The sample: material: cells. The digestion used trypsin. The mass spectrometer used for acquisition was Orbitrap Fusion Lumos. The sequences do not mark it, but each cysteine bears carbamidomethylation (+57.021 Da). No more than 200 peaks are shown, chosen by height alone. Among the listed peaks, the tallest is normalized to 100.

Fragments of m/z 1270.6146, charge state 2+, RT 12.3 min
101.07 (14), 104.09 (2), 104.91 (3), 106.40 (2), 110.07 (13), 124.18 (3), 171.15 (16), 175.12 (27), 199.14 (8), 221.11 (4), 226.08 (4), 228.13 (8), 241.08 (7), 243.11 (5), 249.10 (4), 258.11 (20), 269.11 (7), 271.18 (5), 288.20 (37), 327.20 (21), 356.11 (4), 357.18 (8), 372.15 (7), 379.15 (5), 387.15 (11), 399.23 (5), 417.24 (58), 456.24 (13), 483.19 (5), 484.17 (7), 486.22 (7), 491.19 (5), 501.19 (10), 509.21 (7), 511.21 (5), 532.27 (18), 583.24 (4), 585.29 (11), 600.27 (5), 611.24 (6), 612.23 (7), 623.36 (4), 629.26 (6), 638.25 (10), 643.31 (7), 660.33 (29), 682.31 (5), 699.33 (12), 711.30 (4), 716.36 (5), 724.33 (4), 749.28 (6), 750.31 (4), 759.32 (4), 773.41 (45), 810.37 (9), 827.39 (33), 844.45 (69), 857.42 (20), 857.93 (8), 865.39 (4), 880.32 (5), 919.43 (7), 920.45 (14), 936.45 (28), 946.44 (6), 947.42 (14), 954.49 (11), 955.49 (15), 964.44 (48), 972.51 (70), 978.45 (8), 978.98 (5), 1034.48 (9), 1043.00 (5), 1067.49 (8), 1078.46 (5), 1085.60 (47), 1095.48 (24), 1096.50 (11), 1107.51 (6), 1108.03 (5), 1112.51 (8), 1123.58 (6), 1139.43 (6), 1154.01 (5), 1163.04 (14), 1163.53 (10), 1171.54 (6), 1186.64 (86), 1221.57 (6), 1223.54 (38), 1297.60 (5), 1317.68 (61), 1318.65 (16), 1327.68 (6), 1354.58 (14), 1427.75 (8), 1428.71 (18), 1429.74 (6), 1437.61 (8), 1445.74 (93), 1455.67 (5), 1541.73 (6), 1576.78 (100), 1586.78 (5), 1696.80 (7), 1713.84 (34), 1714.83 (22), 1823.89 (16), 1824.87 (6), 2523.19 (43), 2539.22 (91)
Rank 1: VVQEENQHMQMTIQALQDELR
ID confidence: 99%
Mods: none
Formula: C105H174N32O37S2
Calculated monoisotopic mass: 2539.2159 Da
Explained intensity: 75%
Bonds covered: 19 of 20
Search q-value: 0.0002
Precursor neutral mass: 2539.215 Da
Residues whose order the peaks leave open: none
Peak identities:
1576.78,y13
1445.74,y12
1186.64,y10
972.51,y8
844.45,y7
1317.68,y11
417.24,y3
964.44,b8
1085.60,y9
773.41,y6
1223.54,b10
288.20,y2
1713.84,y14
827.39,b7
660.33,y5
936.45,a8
175.12,y1
1095.48,b9
327.20,b3
857.42,y14^2+
258.11,QE internal
532.27,y4
1428.71,y12-NH3
1823.89,y15-H2O
171.15,a2
955.49,y8-NH3
1354.58,b11
1163.04,y19-NH3^2+
947.42,b8-NH3
101.07,imm. Q
110.07,imm. H
456.24,b4
699.33,b6
387.15,QEE internal
585.29,b5
954.49,y8-H2O
501.19,QEEN internal
810.37,b7-NH3
1034.48,y17-NH3^2+
1437.61,b12-H2O
228.13,VQ internal
1067.49,a9
199.14,b2
357.18,VQE internal
486.22,VQEE internal
269.11,HM internal
643.31,y5-NH3
372.15,ENQ internal
509.21,ENQH internal
1171.54,y19^2+
946.44,b8-H2O
1107.51,y18^2+
1824.87,y15-NH3
243.11,NQ internal
271.18,y2-NH3
1043.00,y17^2+
399.23,y3-H2O
1078.46,b9-NH3
511.21,NQHM internal